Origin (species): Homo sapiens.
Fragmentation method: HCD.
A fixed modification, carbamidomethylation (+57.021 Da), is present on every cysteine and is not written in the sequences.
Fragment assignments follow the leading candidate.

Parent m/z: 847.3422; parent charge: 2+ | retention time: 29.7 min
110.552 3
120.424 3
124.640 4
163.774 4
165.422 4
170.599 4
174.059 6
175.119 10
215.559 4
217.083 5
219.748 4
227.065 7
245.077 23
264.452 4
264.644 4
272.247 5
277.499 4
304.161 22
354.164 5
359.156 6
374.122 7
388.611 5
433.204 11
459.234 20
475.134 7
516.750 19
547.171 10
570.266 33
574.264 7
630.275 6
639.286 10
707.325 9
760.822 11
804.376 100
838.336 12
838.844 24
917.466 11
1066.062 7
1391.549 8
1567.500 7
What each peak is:
y6	804.376
y4	570.266
precursor-17^2	838.844
int(ED)	245.077
y2	304.161
y7^2	459.234
y8^2	516.750
precursor-18^2	838.336
y12^2	760.822
y3	433.204
y7	917.466
y1	175.119
b4	547.171
y5	707.325
int(ED-18)	227.065
int(EDE)	374.122
int(DEDD)	475.134
y9^2	574.264
y10-17^2	630.275
b1	174.059
int(ED-28)	217.083
Putative IDs:
1) (ac)-MEDEDDLPHHEER: 0.99
Modifications: acetylation on the N-terminus | Molecular formula: C68H100N20O29S | Monoisotopic mass: 1692.6686 Da | Bond coverage: 10 of 12 | Protein match: Phosphatidylinositol 3-kinase regulatory subunit beta (PIK3R2, O00459) | Position in protein: 608-620 | Species: Homo sapiens